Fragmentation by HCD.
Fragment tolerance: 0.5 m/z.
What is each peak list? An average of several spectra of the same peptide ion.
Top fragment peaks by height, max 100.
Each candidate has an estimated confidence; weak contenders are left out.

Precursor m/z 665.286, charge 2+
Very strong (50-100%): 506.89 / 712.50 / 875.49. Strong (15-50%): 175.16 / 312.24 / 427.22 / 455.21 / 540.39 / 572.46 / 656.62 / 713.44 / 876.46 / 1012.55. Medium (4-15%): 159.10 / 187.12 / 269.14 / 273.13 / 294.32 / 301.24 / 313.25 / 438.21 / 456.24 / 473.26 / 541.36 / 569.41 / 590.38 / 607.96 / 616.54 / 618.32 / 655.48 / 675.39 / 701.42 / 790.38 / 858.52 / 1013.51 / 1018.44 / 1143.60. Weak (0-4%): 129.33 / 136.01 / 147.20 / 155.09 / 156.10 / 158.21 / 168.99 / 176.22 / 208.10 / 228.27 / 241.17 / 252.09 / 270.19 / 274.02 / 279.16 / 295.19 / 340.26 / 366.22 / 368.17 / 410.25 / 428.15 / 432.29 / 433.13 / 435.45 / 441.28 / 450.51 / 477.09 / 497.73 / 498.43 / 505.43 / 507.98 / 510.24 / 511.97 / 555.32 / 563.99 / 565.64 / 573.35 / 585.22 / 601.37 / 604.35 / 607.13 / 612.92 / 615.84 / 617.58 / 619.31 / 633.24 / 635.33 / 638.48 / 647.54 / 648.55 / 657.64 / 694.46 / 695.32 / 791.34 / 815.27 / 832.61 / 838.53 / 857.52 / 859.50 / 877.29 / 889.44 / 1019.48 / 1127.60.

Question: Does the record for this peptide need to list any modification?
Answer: No, none.

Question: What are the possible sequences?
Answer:
- DAMHYGDVEHR, 99%

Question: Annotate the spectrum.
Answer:
158.21  y1-NH3
159.10  a2
175.16  y1
187.12  b2
294.32  y2-H2O
312.24  y2
427.22  a4
441.28  y3
455.21  b4
456.24  b4 13C
506.89  y8^2
540.39  y4
541.36  y4 13C
569.41  b10-H2O^2
572.46  y9^2
590.38  a5
607.96  y10^2
618.32  b5
619.31  b5 13C
655.48  y5
656.62  parent-H2O^2
675.39  b6
712.50  y6
713.44  y6 13C
790.38  b7
791.34  b7 13C
857.52  y7-H2O
858.52  y7-NH3
859.50  y7-NH3 13C
875.49  y7
876.46  y7 13C
889.44  b8
1012.55  y8
1013.51  y8 13C
1018.44  b9
1019.48  b9 13C
1143.60  y9

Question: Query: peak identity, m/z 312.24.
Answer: Peak at m/z 312.24, assigned y2: the last 2 residues (HR), charge 1+.

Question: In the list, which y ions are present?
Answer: y1, y2, y3, y4, y5, y6, y7, y8, y9 and y10.